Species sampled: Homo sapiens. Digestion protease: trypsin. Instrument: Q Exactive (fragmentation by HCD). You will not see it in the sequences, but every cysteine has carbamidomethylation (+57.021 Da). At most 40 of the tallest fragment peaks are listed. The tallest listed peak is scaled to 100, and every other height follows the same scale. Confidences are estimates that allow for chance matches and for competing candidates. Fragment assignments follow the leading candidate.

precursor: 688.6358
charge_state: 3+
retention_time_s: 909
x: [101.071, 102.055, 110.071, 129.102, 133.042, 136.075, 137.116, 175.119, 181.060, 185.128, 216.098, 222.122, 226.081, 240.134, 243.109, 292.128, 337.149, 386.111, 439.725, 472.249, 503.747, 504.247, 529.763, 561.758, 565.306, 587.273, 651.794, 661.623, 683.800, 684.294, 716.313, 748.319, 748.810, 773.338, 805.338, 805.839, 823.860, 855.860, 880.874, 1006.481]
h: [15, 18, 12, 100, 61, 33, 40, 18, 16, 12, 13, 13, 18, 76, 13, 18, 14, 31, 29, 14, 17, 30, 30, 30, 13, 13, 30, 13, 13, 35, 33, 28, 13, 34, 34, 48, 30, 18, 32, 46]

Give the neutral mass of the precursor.
Take the m/z, subtract 1.00728, multiply what remains by 3, and you get 2062.886 Da.

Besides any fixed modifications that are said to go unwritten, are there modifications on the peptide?
Yes, the following: cyclisation to pyroglutamate on the N-terminus and oxidation on M15.

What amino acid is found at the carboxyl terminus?
R, that is, arginine.

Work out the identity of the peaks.
b2 = 240.134, y13²⁺+i = 805.839, y13-CH4SO²⁺ = 773.338, y13²⁺ = 805.338, y12-CH4SO²⁺ = 716.313, y14-CH4SO²⁺ = 823.860, y9-CH4SO²⁺ = 529.763, y11-CH4SO²⁺ = 651.794, y8²⁺ = 504.247, y9²⁺ = 561.758, y7²⁺ = 439.725, y12²⁺ = 748.319, Imm-E = 102.055, y14²⁺ = 855.860, y1 = 175.119, Imm-Q = 101.071, y8-CH4SO²⁺ = 472.249, b3-NH3 = 337.149, y11²⁺ = 683.800, b2-H2O = 222.122

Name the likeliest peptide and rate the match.
(pyro)-QKNTNEEDDEVREAM(ox)TR
Match confidence: high, 99%

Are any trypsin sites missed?
Yes, 2: after K2 and R12.